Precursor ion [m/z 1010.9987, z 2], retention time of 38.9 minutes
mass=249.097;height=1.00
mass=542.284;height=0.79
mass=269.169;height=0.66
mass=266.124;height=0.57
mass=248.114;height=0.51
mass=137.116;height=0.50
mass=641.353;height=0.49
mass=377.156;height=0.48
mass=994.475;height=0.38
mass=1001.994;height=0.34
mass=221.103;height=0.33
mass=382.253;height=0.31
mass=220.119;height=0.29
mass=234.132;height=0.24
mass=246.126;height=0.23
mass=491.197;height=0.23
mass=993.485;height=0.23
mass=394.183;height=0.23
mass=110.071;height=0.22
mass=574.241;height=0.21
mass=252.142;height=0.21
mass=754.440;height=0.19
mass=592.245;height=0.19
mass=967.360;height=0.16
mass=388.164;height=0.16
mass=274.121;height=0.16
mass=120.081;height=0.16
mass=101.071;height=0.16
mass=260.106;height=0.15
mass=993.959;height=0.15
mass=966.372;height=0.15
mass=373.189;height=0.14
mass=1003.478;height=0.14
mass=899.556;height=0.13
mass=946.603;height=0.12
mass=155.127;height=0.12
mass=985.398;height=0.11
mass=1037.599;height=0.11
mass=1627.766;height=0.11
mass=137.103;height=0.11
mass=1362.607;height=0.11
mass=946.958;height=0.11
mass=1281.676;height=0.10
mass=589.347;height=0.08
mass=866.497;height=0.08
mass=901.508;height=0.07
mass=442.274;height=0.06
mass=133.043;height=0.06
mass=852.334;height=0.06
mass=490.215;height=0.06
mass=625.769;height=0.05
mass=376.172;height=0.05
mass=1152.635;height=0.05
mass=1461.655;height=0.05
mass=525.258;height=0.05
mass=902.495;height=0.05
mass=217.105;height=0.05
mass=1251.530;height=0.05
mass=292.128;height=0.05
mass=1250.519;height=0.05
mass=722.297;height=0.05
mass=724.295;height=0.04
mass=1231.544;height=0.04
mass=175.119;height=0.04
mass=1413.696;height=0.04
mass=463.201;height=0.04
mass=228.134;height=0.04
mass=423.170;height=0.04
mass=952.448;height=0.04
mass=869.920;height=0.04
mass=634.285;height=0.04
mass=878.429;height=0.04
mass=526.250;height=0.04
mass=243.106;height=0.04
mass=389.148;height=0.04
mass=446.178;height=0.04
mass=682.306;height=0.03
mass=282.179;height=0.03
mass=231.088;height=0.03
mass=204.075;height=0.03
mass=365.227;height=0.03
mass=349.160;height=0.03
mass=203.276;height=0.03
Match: QHQNTMEDK[+8.0142]FIVC[+57.0215]LNK[+8.0142] (0.99)
Chemical formula: C73[13C]12H137N21[15N]4O27S2 | Monoisotopic mass: 2019.9841 Da | Intensity explained: 73% | Backbone bonds with an ion: 13 of 15 | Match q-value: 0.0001 | Source protein: DNA-dependent protein kinase catalytic subunit (PRKDC, P78527) | Species: Homo sapiens | Residues whose order the peaks leave open: N4-M6
Marked peaks:
y1: 155.127
y2: 269.169
y3: 382.253
y4: 542.284
y5: 641.353
y6: 754.440
y7: 901.508
y8: 1037.599
y9: 1152.635
y10: 1281.676
y14(2+): 878.429
y15(2+): 946.958
b2: 266.124
b3: 394.183
b10(2+): 634.285
y1-H2O: 137.116
y2-NH3: 252.142
y3-NH3: 365.227
y4-NH3: 525.258
y14-NH3(2+): 869.920
b2-H2O: 248.114
b2-NH3: 249.097
b3-H2O: 376.172
b3-NH3: 377.156
b4-H2O: 490.215
b4-NH3: 491.197
b5-NH3: 592.245
b6-H2O: 722.297
b7-NH3: 852.334
b8-H2O: 966.372
b8-NH3: 967.360
b10-NH3: 1250.519
b10-NH3(2+): 625.769
b11-NH3(2+): 682.306
a1: 101.071
precursor-H2O(2+): 1001.994
internal LN: 228.134
internal QN: 243.106
internal C[+57.0215]L-CO: 246.126
internal VC[+57.0215]: 260.106
internal C[+57.0215]L: 274.121
internal IVC[+57.0215]: 373.189
internal C[+57.0215]LN: 388.164
Imm-H: 110.071
Imm-F: 120.081
Imm-C(cam): 133.043
b10-NH3 M+1: 1251.530

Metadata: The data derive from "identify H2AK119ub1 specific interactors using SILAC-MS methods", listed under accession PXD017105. The sample was prepared from Homo sapiens. The sample: strain: HEK293T; material: nuclear extract pull-down; extract: mononucleosome pull-down, in-gel digest; bait: H2AK119ub1 mononucleosome and unmodified H2A mononucleosome mixed. Proteins were proteolysed with trypsin. Mass spectrometer: Q Exactive. Fragmentation method: HCD.